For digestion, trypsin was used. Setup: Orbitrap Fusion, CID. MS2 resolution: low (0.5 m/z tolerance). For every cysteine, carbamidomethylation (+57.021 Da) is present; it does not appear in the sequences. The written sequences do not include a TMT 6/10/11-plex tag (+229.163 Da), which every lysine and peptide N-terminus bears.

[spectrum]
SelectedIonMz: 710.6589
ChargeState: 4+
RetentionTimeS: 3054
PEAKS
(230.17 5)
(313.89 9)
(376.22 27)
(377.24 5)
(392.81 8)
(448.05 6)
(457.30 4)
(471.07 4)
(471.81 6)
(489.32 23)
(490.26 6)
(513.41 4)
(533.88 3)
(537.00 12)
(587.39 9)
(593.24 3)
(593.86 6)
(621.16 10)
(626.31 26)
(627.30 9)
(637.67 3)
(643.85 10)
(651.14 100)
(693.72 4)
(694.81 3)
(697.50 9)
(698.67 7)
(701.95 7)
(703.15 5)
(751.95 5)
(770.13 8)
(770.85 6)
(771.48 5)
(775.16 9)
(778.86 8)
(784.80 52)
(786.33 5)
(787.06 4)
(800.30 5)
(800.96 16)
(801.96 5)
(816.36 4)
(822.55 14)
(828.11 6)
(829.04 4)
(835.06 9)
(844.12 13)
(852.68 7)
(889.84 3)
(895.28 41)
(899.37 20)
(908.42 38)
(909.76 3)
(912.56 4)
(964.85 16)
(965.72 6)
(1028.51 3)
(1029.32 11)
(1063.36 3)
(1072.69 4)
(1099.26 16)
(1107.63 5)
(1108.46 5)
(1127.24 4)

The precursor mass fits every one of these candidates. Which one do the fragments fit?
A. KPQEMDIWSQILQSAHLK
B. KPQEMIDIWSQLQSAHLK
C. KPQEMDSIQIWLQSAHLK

Option B: KPQEMIDIWSQLQSAHLK. Series b and y, matched ions: 24 for A, 27 for B and 23 for C.

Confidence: very high
Marked peaks: [(313.89, "y3²⁺"), (376.22, "y1"), (377.24, "y1 iso1"), (489.32, "y2"), (490.26, "y2 iso1"), (537.00, "b5²⁺"), (587.39, "b1"), (621.16, "y9²⁺"), (626.31, "y3"), (627.30, "y3 iso1"), (651.14, "b7²⁺"), (697.50, "y4"), (828.11, "y12²⁺"), (835.06, "b10-H2O²⁺"), (844.12, "b10²⁺"), (899.37, "b11-H2O²⁺ or b11-NH3²⁺"), (908.42, "b11²⁺"), (912.56, "y6"), (964.85, "b12²⁺"), (1028.51, "b13²⁺"), (1072.69, "b5"), (1107.63, "b15²⁺"), (1127.24, "y17²⁺")]